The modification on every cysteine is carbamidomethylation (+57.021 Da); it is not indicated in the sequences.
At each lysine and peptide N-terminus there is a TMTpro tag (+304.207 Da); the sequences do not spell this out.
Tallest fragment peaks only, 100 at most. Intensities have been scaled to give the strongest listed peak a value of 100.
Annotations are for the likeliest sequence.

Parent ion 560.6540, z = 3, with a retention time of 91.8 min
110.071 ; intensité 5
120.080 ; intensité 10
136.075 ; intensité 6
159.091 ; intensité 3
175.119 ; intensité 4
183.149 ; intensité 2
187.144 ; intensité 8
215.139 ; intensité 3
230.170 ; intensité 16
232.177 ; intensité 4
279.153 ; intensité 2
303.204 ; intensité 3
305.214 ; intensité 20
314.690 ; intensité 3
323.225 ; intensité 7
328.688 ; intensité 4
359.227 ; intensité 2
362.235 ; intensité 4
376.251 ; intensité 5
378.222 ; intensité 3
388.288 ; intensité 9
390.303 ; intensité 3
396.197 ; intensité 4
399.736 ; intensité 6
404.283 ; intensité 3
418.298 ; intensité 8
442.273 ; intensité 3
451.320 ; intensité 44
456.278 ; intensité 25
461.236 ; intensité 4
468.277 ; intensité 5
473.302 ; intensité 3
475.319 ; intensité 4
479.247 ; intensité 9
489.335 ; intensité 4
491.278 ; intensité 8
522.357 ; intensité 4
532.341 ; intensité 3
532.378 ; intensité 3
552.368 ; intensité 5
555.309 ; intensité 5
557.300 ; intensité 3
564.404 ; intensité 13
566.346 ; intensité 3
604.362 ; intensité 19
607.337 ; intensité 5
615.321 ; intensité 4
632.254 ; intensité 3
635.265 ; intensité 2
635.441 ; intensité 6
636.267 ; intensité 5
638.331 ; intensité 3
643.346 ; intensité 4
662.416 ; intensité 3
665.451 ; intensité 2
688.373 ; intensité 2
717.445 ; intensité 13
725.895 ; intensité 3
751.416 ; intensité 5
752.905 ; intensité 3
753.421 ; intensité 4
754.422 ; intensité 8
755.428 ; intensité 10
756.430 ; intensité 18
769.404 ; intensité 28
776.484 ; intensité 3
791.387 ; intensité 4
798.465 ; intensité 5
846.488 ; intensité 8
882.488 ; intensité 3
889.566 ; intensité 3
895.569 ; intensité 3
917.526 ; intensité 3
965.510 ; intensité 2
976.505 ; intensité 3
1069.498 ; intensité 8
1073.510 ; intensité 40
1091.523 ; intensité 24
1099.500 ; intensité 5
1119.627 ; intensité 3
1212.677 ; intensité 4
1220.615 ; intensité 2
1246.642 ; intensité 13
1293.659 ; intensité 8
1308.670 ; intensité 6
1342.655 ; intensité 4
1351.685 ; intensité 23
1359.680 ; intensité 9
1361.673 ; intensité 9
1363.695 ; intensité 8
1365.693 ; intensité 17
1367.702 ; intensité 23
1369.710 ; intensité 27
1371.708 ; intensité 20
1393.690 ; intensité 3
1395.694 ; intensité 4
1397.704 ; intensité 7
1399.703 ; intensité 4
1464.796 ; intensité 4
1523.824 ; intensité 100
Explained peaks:
m/z 136.075: Y immonium
m/z 305.214: cleaved tag
m/z 399.736: y4²⁺
m/z 451.320: y1
m/z 456.278: y5²⁺
m/z 468.277: b1
m/z 555.309: b2
m/z 769.404: b4
m/z 798.465: y4
m/z 882.488: b5
m/z 1212.677: y8
Best match: YSVDIPLDK, carrying a sodium ion in place of a proton (+21.982 Da) at an undetermined site (0.85)
Taxon: Mus musculus
Observed mass: 1678.940 Da

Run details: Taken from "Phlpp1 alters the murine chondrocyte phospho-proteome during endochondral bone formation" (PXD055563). The biological material was derived from Mus musculus. Protease: trypsin. MS instrument: Orbitrap Fusion Lumos.